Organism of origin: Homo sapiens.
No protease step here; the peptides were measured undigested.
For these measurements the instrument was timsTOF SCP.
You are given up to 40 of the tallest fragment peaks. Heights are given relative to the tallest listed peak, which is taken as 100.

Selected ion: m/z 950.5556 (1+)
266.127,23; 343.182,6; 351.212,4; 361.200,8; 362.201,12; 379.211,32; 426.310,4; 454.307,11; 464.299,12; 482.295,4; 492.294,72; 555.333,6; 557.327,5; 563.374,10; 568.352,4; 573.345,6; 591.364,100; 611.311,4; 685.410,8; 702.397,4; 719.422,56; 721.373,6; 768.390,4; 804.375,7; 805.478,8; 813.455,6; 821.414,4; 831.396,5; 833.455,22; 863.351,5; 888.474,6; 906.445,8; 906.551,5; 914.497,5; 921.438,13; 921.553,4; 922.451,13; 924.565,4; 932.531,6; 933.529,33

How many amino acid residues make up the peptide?
8 residues long.

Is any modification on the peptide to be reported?
No, nothing to report.

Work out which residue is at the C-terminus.
V (valine).

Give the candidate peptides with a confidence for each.
HQIIVQNV, probability 99%

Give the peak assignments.
266.13: b_2, 351.21: a_3, 379.21: b_3, 454.31: QIIV internal, 464.30: a_4, 492.29: b_4, 563.37: a_5, 573.35: b_5-18, 591.36: b_5, 685.41: y_6, 702.40: b_6-17, 719.42: b_6, 805.48: a_7, 833.46: b_7, 932.53: parent-18, 933.53: parent-17

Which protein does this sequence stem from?
Transcription factor E4F1 (E4F1, Q66K89), residues 686 to 693.

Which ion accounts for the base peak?
You are looking at b_5 at m/z 591.364, which corresponds to the first 5 residues (HQIIV), charge 1+.

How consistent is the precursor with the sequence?
The error is +14.5 ppm relative to the theoretical m/z of 950.5418.

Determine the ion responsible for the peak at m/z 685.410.
Ion: y_6. m/z: 685.410. Corresponds to the last 6 residues (IIVQNV), charge 1+.